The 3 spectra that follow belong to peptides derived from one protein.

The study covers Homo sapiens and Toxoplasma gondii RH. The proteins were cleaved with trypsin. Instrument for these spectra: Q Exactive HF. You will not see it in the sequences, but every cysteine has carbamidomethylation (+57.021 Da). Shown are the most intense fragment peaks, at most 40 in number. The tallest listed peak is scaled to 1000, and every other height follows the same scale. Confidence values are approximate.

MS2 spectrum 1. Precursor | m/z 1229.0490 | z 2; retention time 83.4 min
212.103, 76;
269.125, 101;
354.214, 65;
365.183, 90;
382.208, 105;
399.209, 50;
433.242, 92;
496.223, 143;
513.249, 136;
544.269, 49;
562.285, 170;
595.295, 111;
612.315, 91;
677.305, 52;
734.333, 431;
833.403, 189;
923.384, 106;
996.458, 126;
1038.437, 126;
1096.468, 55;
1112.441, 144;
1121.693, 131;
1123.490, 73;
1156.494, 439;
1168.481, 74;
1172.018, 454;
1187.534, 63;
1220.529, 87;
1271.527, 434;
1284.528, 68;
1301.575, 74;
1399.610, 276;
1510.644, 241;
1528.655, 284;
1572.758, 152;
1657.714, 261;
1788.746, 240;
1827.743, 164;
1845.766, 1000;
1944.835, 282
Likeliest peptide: NPGIMVGMEEKDCYVGDEAQSK, 0.99
Fragment assignments:
212.103 b2
269.125 b3
354.214 a4
365.183 b4-NH3
382.208 b4
399.209 internal-PGIM
433.242 y4
496.223 b5-NH3
513.249 b5
544.269 y5-H2O
562.285 y5
595.295 b6-NH3
612.315 b6
677.305 y6
734.333 y7
833.403 y8
923.384 y16^2
996.458 y9
1038.437 y18^2
1123.490 y20^2
1156.494 y10
1172.018 y21^2
1220.529 parent-NH3^2
1271.527 y11
1301.575 b12
1399.610 y12
1510.644 y13-H2O
1528.655 y13
1657.714 y14
1788.746 y15
1827.743 y16-H2O
1845.766 y16
1944.835 y17

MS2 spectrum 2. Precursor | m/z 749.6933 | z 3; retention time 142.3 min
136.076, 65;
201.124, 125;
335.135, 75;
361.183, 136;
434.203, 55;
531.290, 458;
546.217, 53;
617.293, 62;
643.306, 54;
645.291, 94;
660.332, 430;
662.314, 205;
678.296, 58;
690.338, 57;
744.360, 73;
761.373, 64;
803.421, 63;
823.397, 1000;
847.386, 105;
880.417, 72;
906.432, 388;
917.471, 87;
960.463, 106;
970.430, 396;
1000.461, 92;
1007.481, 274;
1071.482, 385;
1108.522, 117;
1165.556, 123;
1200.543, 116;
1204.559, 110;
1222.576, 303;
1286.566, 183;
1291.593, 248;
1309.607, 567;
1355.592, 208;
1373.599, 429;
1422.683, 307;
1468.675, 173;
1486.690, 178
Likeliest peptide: DLYGNVVLSGGTTM(ox)YEGIGER, 0.99
Fragment assignments:
136.076 Imm-Y
201.124 a2
335.135 internal-YGN
361.183 y3
434.203 internal-YGNV
531.290 y5
546.217 b5-NH3
643.306 y6-NH3
645.291 b6-NH3
660.332 y6
662.314 b6
678.296 y13-H2O^2
744.360 b7-NH3
823.397 y7
906.432 y8-CH4SO
970.430 y8
1007.481 y9-CH4SO
1071.482 y9
1108.522 y10-CH4SO
1165.556 y11-CH4SO
1222.576 y12-CH4SO
1286.566 y12
1309.607 y13-CH4SO
1355.592 y13-H2O
1373.599 y13
1422.683 y14-CH4SO
1468.675 y14-H2O
1486.690 y14

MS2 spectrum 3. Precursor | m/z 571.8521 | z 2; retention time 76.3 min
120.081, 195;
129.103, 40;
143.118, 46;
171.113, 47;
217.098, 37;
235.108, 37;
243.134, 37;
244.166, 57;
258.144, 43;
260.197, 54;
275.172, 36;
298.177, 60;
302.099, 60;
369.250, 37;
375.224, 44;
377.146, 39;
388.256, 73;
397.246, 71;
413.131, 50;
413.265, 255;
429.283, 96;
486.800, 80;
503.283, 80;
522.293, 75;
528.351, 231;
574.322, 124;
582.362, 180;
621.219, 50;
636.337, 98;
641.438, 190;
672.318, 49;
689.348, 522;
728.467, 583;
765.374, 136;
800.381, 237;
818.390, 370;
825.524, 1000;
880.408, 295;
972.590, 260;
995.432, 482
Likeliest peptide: AVFPSIVGKPK, 0.99
Fragment assignments:
120.081 Imm-F
129.103 y1-H2O
143.118 a2
171.113 b2
244.166 y2
298.177 internal-PSI
397.246 internal-PSIV
413.265 y8^2
429.283 y4
486.800 y9^2
528.351 y5
582.362 internal-PSIVGK
641.438 y6
728.467 y7
825.524 y8
972.590 y9

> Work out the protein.
Actin (ACT1, P53476, Toxoplasma gondii).

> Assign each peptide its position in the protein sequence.
AVFPSIVGKPK (30-40), NPGIMVGMEEKDCYVGDEAQSK (41-62), DLYGNVVLSGGTTMYEGIGER (293-313).

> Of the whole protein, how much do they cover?
14% (54 of 376 residues).